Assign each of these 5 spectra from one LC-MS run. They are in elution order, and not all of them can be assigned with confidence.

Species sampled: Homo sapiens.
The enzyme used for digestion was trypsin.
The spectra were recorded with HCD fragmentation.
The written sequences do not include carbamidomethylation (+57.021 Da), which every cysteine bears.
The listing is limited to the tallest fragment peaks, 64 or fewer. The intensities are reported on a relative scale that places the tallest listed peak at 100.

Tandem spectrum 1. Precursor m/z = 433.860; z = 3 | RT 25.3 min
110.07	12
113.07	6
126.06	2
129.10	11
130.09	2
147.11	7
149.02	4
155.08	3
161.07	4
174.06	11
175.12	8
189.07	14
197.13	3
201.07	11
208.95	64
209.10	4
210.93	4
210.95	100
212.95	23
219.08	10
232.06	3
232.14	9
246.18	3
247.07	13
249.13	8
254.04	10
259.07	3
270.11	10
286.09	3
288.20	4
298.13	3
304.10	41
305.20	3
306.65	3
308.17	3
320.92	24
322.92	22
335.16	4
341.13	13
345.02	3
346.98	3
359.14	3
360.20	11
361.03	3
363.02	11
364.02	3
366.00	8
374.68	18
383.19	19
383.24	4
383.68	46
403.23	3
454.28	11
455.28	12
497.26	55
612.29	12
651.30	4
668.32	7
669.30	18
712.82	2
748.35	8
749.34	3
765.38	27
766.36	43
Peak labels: 175.12: y1; 232.14: y2; 360.20: y3; 497.26: y4; 249.13: y4++; 612.29: y5; 306.65: y5++; 669.30: y6; 335.16: y6++; 766.36: y7; 383.68: y7++; 247.07: b2; 304.10: b3; 298.13: y5-NH3++; 286.09: b3-H2O; 219.08: a2; 270.11: internal PGN(deam); 110.07: imm. H
Candidate peptides:
#1 MDGMVPGN(deam)HQGR (confidence 90%)
PTMs: deamidation on N8; Organism: Homo sapiens

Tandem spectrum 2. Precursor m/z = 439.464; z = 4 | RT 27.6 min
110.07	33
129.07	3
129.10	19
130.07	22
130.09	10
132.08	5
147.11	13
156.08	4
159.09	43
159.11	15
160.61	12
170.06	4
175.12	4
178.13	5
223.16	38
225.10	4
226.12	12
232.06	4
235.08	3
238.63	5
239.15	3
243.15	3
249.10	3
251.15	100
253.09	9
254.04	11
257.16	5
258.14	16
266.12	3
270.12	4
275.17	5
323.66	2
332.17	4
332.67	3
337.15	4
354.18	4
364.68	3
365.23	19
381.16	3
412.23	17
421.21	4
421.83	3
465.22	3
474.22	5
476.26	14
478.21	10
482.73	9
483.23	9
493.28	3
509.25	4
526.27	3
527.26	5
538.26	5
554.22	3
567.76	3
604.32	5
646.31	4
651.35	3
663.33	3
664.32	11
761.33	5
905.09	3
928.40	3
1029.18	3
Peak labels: 147.11: y1; 275.17: y2; 412.23: y3; 527.26: y4; 664.32: y5; 332.67: y5++; 483.23: y8++; 251.15: b2; 476.26: b4; 238.63: b4++; 604.32: b5; 129.10: y1-H2O; 130.09: y1-NH3; 257.16: y2-H2O; 258.14: y2-NH3; 509.25: y4-H2O; 761.33: y6-H2O; 474.22: y8-H2O++; 567.76: y9-NH3++; 223.16: a2; 225.10: internal DH-CO; 226.12: internal PQ; 253.09: internal DH; 266.12: internal HQ; 354.18: internal PQQ; 110.07: imm. H; 159.09: imm. W
Candidate peptides:
#1 HLPQQWSVDHN(deam)HQK (confidence 90%)
PTMs: deamidation on N11; Organism: Homo sapiens

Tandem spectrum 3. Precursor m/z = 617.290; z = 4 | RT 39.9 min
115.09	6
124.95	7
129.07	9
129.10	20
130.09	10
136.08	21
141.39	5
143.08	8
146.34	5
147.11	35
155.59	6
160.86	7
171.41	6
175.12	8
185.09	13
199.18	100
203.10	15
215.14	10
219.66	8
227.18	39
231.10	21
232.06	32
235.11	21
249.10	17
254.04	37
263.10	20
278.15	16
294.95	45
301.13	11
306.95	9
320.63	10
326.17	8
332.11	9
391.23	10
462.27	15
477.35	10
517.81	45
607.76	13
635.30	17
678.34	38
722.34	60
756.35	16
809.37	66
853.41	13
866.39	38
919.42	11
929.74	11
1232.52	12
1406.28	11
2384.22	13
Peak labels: 147.11: y1; 278.15: y2; 391.23: y3; 635.30: y5; 722.34: y6; 809.37: y7; 866.39: y8; 227.18: b2; 129.10: y1-H2O; 130.09: y1-NH3; 919.42: y9-H2O; 756.35: b15-H2O++; 199.18: a2; 115.09: internal AA-CO; 129.07: internal GA; 143.08: internal AA; 203.10: internal TE-CO; 215.14: internal LT; 231.10: internal TE; 332.11: internal SED
Candidate peptides:
#1 LLTEMVM(ox)SHSQGGAAAGSSEDLMK (confidence 45%)
#2 LLTEM(ox)VMSHSQGGAAAGSSEDLMK (confidence 40%)
Organism: Homo sapiens

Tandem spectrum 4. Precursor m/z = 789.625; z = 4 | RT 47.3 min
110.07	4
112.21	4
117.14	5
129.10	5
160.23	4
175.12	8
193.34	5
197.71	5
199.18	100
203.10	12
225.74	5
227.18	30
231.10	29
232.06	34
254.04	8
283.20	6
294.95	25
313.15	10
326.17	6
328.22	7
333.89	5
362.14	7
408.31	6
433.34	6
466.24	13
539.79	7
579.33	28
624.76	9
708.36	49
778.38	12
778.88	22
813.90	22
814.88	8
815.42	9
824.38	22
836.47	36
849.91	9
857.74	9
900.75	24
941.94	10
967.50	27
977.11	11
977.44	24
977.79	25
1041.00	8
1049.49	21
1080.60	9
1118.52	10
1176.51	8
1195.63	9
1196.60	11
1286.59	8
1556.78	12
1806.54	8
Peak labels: 175.12: y1; 466.24: y3; 579.33: y4; 708.36: y5; 836.47: y6; 967.50: y7; 1080.60: y8; 1195.63: y9; 778.38: y13++; 813.90: y14++; 941.94: y18++; 1049.49: y20++; 977.11: y27+++; 227.18: b2; 328.22: b3; 1041.00: y20-NH3++; 199.18: a2; 203.10: internal TE-CO; 231.10: internal TE; 110.07: imm. H; 778.88: y13++ 13C; 977.44: y27+++ 13C
Candidate peptides:
#1 LLTEMVM(ox)SHSQGGAAAGSSEDLMKELYQR (confidence 50%)
#2 LLTEM(ox)VMSHSQGGAAAGSSEDLMKELYQR (confidence 50%)
Organism: Homo sapiens

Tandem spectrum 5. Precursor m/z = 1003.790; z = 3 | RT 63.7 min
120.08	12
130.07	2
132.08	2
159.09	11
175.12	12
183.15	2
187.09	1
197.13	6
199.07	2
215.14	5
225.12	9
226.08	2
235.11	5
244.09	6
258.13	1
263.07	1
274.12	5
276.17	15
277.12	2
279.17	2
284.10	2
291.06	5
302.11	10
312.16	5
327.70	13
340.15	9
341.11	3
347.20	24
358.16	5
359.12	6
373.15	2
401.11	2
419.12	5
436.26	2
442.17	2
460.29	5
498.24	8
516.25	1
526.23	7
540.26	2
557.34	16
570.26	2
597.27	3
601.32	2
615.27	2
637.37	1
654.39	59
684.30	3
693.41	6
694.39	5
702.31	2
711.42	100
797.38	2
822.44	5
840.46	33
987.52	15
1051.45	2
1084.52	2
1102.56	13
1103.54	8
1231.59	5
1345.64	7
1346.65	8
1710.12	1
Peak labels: 175.12: y1; 276.17: y2; 347.20: y3; 460.29: y4; 557.34: y5; 279.17: y5++; 654.39: y6; 327.70: y6++; 711.42: y7; 840.46: y8; 987.52: y9; 1102.56: y10; 1231.59: y11; 1345.64: y12; 358.16: b3; 615.27: b5; 702.31: b6; 637.37: y6-NH3; 693.41: y7-H2O; 694.39: y7-NH3; 822.44: y8-H2O; 225.12: b2-H2O; 340.15: b3-H2O; 526.23: b4-H2O; 597.27: b5-H2O; 684.30: b6-H2O; 797.38: b7-H2O; 215.14: a2; 226.08: internal NE-H2O; 244.09: internal NE; 258.13: internal WA; 274.12: internal DW-CO; 277.12: internal FE; 302.11: internal DW; 341.11: internal NED-H2O; 359.12: internal NED; 373.15: internal DWA; 120.08: imm. F; 159.09: imm. W; 1346.65: y12 13C
Candidate peptides:
#1 ELDWASIN(deam)GFCEQLNEDFEGPPLATR (confidence 85%)
#2 ELDWASINGFCEQ(deam)LNEDFEGPPLATR (confidence 10%)
PTMs: deamidation on N8; Organism: Homo sapiens